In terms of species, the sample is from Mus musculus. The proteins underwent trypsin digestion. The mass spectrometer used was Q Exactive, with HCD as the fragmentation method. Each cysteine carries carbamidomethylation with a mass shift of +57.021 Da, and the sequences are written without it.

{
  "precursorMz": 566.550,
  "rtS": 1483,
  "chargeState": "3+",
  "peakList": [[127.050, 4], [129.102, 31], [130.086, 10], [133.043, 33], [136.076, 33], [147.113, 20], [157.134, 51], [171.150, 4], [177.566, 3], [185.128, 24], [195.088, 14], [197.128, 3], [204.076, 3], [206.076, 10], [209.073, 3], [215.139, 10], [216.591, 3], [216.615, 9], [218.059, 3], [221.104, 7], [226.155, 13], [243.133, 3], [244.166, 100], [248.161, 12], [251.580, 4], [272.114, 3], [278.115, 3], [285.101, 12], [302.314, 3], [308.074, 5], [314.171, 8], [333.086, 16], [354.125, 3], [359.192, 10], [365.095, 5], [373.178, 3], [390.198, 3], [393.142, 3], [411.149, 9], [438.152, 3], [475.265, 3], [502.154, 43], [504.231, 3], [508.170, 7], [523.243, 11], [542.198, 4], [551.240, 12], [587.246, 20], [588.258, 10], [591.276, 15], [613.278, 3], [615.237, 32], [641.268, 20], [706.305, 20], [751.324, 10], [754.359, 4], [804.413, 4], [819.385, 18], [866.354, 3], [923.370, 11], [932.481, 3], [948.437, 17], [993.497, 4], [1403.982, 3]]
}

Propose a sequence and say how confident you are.
HM[+15.9949]CGLCGDYNDDPK (0.99)

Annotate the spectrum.
129.102	y_1-H2O+
130.086	y_1-NH3+
133.043	imm(C(cam))
136.076	imm(Y)
147.113	y_1+
221.104	b_2-CH4SO+
226.155	y_2-H2O+
244.166	y_2+
251.580	b_4++
285.101	b_2+
333.086	internal CGD
359.192	y_3+
365.095	internal M[+15.9949]CG
393.142	internal DYN
438.152	b_4-CH4SO+
502.154	b_4+
508.170	internal DYND
542.198	y_9++
551.240	b_5-CH4SO+
587.246	a_5+
588.258	y_5+
615.237	b_5+
751.324	y_6+
866.354	y_7+
923.370	y_8+

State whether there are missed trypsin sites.
It has none.

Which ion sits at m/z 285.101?
m/z 285.101 is labelled b_2+, which refers to the first 2 residues (HM), charge 1+.

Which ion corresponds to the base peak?
m/z 244.166 corresponds to y_2+, i.e. the last 2 residues (PK), charge 1+.